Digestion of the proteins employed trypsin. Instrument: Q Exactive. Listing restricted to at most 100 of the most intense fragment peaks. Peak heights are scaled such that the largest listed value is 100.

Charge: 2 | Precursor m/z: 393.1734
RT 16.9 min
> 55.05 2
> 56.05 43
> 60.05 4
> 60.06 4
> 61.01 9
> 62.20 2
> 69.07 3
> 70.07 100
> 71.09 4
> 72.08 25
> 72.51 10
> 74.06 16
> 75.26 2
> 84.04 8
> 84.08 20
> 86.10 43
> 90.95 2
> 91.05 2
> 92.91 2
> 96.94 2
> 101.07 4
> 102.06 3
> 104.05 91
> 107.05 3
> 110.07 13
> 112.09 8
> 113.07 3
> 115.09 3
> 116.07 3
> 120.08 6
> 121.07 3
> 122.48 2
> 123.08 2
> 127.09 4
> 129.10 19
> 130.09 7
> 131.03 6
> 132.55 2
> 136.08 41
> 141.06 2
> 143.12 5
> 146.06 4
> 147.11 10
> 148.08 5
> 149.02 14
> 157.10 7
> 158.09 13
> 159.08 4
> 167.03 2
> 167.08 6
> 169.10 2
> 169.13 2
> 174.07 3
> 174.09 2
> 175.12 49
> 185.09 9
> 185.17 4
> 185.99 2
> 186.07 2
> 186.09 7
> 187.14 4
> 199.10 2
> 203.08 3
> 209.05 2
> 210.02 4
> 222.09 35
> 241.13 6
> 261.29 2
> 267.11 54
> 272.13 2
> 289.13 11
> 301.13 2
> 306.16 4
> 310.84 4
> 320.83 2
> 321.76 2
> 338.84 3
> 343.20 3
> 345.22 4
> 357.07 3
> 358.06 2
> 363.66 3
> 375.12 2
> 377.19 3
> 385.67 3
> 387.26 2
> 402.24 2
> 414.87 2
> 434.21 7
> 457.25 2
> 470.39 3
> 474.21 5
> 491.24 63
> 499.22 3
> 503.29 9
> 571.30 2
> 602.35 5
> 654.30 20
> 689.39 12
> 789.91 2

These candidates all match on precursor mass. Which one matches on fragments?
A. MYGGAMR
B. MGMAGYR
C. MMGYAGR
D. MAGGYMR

Option A. Matched fragment ions of the b and y series: 6 for A, 2 for B, 2 for C and 4 for D.

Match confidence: high
Labelled peaks: 104.05 Imm-M; 112.09 Imm-R-NH3; 136.08 Imm-Y; 158.09 y1-NH3; 175.12 y1; 186.09 int GGA; 267.11 a2; 289.13 y2-NH3; 306.16 y2; 377.19 y3; 434.21 y4; 474.21 y5-NH3; 491.24 y5; 654.30 y6